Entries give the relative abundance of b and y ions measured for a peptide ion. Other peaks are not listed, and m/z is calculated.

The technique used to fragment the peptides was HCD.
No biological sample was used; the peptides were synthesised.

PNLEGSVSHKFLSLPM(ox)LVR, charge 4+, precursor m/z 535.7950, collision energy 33
921.442   2 "b(9)"
908.493   2 "y(16)++"
843.972   2 "y(15)++"
831.476   2 "y(7)"
815.461   2 "y(14)++"
784.384   1 "b(8)"
755.407   4 "b(14)++"
744.444   2 "y(6)"
722.411   2 "y(12)++"
698.865   10 "b(13)++"
697.352   2 "b(7)"
678.895   2 "y(11)++"
655.349   6 "b(12)++"
631.360   74 "y(5)"
598.807   7 "b(11)++"
598.283   4 "b(6)"
585.303   4 "b(16)+++"
534.307   23 "y(4)"
525.272   4 "b(10)++"
511.251   3 "b(5)"
503.940   1 "b(14)+++"
466.245   1 "b(13)+++"
461.225   1 "b(9)++"
454.230   8 "b(4)"
387.271   23 "y(3)"
372.725   1 "y(6)++"
325.187   14 "b(3)"
316.183   100 "y(5)++"
274.187   8 "y(2)"
212.103   39 "b(2)"
175.119   10 "y(1)"

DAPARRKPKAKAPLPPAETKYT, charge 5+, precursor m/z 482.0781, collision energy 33
809.404   15 "y(7)"
750.960   6 "b(14)++"
712.351   9 "y(6)"
645.891   16 "b(12)++"
641.314   10 "y(5)"
610.373   5 "b(11)++"
589.356   5 "b(17)+++"
546.325   2 "b(10)++"
533.326   15 "b(15)+++"
512.271   10 "y(4)"
500.976   100 "b(14)+++"
463.281   24 "b(13)+++"
453.732   11 "y(8)++"
430.930   4 "b(12)+++"
411.224   7 "y(3)"
407.251   1 "b(11)+++"
405.206   4 "y(7)++"
284.124   1 "b(3)"
283.129   5 "y(2)"
256.639   1 "y(4)++"
187.071   3 "b(2)"
120.066   10 "y(1)"

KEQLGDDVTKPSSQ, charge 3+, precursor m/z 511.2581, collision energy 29
1114.574   2 "b(10)"
986.479   6 "b(9)"
885.431   13 "b(8)"
861.431   3 "y(8)"
786.363   100 "b(7)"
746.404   7 "y(7)"
693.349   12 "b(13)++"
671.336   12 "b(6)"
649.833   4 "b(12)++"
647.336   96 "y(6)"
556.309   7 "b(5)"
546.288   21 "y(5)"
499.287   14 "b(4)"
493.743   6 "b(9)++"
443.219   1 "b(8)++"
418.193   46 "y(4)"
393.685   8 "b(7)++"
386.203   11 "b(3)"
373.706   3 "y(7)++"
336.172   2 "b(6)++"
324.172   5 "y(6)++"
321.140   1 "y(3)"
278.658   1 "b(5)++"
258.145   3 "b(2)"
234.108   7 "y(2)"
147.076   23 "y(1)"

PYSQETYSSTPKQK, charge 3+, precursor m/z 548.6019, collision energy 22
775.431   12 "y(7)"
773.873   35 "y(13)++"
749.346   6 "b(13)++"
706.304   12 "b(6)"
692.341   100 "y(12)++"
648.825   9 "y(11)++"
605.257   4 "b(5)"
520.275   8 "y(9)++"
500.319   15 "y(4)"
469.751   7 "y(8)++"
388.219   11 "y(7)++"
261.123   26 "b(2)"
250.663   5 "y(4)++"
147.113   5 "y(1)"

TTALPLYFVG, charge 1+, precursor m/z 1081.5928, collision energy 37
879.497   1 "y(8)"
760.424   2 "b(7)"
695.376   6 "y(6)"
597.361   5 "b(6)"
485.239   2 "y(4)"
484.277   28 "b(5)"
387.224   21 "b(4)"
322.176   7 "y(3)"
274.140   100 "b(3)"
203.103   31 "b(2)"
175.108   27 "y(2)"

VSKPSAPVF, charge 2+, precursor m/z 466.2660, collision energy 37
832.456   6 "y(8)"
766.446   4 "b(8)"
745.424   6 "y(7)"
667.377   7 "b(7)"
617.329   8 "y(6)"
570.325   64 "b(6)"
433.245   4 "y(4)"
412.255   6 "b(4)"
362.207   15 "y(3)"
334.192   27 "b(7)++"
315.203   4 "b(3)"
285.666   2 "b(6)++"
265.155   6 "y(2)"
187.108   7 "b(2)"
166.086   100 "y(1)"

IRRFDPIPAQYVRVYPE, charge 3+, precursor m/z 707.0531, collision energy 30
1431.763   12 "y(12)"
1221.626   5 "y(10)"
1124.573   1 "y(9)"
1053.536   1 "y(8)"
938.023   1 "b(15)++"
925.483   1 "y(15)++"
925.478   1 "y(7)"
898.526   1 "b(7)"
762.414   1 "y(6)"
728.907   1 "b(12)++"
716.385   1 "y(12)++"
688.389   3 "b(5)"
679.372   1 "b(11)++"
663.346   1 "y(5)"
611.317   2 "y(10)++"
597.841   1 "b(10)++"
533.811   1 "b(9)++"
498.293   1 "b(8)++"
449.767   6 "b(7)++"
426.294   1 "b(3)"
408.177   1 "y(3)"
393.224   2 "b(6)++"
344.698   100 "b(5)++"
287.185   1 "b(4)++"
245.113   7 "y(2)"
213.650   1 "b(3)++"
148.060   1 "y(1)"

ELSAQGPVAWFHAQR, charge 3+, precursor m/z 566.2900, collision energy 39
1168.601   21 "y(10)"
1111.580   24 "y(9)"
1014.527   18 "y(8)"
915.458   88 "y(7)"
853.441   51 "b(9)"
844.421   98 "y(6)"
658.342   89 "y(5)"
584.804   14 "y(10)++"
556.293   15 "y(9)++"
511.274   71 "y(4)"
458.233   24 "y(7)++"
422.714   5 "y(6)++"
374.215   36 "y(3)"
330.166   9 "b(3)"
329.675   12 "y(5)++"
303.178   18 "y(2)"
256.140   14 "y(4)++"
243.134   27 "b(2)"
175.119   100 "y(1)"

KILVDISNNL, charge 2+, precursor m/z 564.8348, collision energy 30
997.568   35 "b(9)"
887.483   2 "y(8)"
883.525   57 "b(8)"
774.399   3 "y(7)"
769.482   35 "b(7)"
682.450   100 "b(6)"
675.331   5 "y(6)"
569.366   75 "b(5)"
560.304   3 "y(5)"
499.287   21 "b(9)++"
454.339   81 "b(4)"
447.220   22 "y(4)"
442.266   4 "b(8)++"
385.245   8 "b(7)++"
360.188   11 "y(3)"
355.270   44 "b(3)"
341.729   4 "b(6)++"
246.145   47 "y(2)"
242.186   21 "b(2)"
132.102   33 "y(1)"

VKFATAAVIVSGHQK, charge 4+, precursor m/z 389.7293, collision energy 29
867.505   2 "y(8)"
788.466   3 "b(8)"
768.436   25 "y(7)"
689.398   15 "b(7)"
655.352   81 "y(6)"
618.361   13 "b(6)"
556.284   100 "y(5)"
505.293   2 "y(10)++"
469.775   2 "y(9)++"
469.252   13 "y(4)"
446.276   3 "b(4)"
434.256   2 "y(8)++"
412.230   13 "y(3)"
384.722   16 "y(7)++"
328.180   15 "y(6)++"
309.684   2 "b(6)++"
278.646   11 "y(5)++"
275.171   8 "y(2)"
228.171   6 "b(2)"
206.619   2 "y(3)++"
147.113   22 "y(1)"

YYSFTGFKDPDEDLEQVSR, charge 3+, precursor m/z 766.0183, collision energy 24
1565.643   1 "b(13)"
1430.676   1 "y(12)"
1321.573   2 "b(11)"
1302.581   5 "y(11)"
1187.554   11 "y(10)"
1109.494   5 "b(9)"
1090.501   2 "y(9)"
1066.992   9 "y(18)++"
985.461   100 "y(17)++"
975.474   6 "y(8)"
941.945   21 "y(16)++"
904.388   2 "b(15)++"
868.410   33 "y(15)++"
846.432   10 "y(7)"
817.886   26 "y(14)++"
789.376   5 "y(13)++"
783.325   11 "b(13)++"
731.405   9 "y(6)"
725.812   2 "b(12)++"
715.842   10 "y(12)++"
662.282   3 "b(5)"
661.290   3 "b(11)++"
618.321   19 "y(5)"
594.281   8 "y(10)++"
561.234   1 "b(4)"
555.251   1 "b(9)++"
489.278   14 "y(4)"
423.719   1 "y(7)++"
414.166   13 "b(3)"
366.206   1 "y(6)++"
361.219   6 "y(3)"
327.134   32 "b(2)"
309.664   1 "y(5)++"
262.151   7 "y(2)"
245.143   1 "y(4)++"
175.119   3 "y(1)"

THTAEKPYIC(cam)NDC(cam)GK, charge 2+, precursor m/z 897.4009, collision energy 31
1555.688   22 "y(13)"
1454.640   18 "y(12)"
1430.637   9 "b(12)"
1383.603   10 "y(11)"
1315.610   2 "b(11)"
1254.561   20 "y(10)"
1126.466   100 "y(9)"
1041.536   12 "b(9)"
1029.413   6 "y(8)"
928.452   4 "b(8)"
846.877   10 "y(14)++"
824.348   4 "b(14)++"
795.837   3 "b(13)++"
778.348   18 "y(13)++"
753.265   31 "y(6)"
727.824   2 "y(12)++"
715.822   2 "b(12)++"
668.336   24 "b(6)"
627.784   2 "y(10)++"
593.235   11 "y(5)"
540.241   39 "b(5)"
479.192   9 "y(4)"
411.199   15 "b(4)"
364.165   33 "y(3)"
340.162   35 "b(3)"
239.114   92 "b(2)"
204.134   9 "y(2)"
147.113   3 "y(1)"

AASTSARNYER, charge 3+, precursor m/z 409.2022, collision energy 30
581.268   4 "y(4)"
577.781   28 "y(10)++"
542.263   100 "y(9)++"
498.746   12 "y(8)++"
448.223   14 "y(7)++"
404.707   2 "y(6)++"
331.161   1 "b(4)"
175.119   18 "y(1)"
143.081   15 "b(2)"

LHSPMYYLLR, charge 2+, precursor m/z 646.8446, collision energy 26
1179.598   1 "y(9)"
1118.570   1 "b(9)"
1042.539   100 "y(8)"
1005.486   1 "b(8)"
955.507   73 "y(7)"
858.454   3 "y(6)"
727.414   2 "y(5)"
590.303   28 "y(9)++"
566.276   1 "b(5)"
564.350   1 "y(4)"
521.773   2 "y(8)++"
478.257   2 "y(7)++"
338.182   39 "b(3)"
288.203   1 "y(2)"
251.150   89 "b(2)"
175.119   4 "y(1)"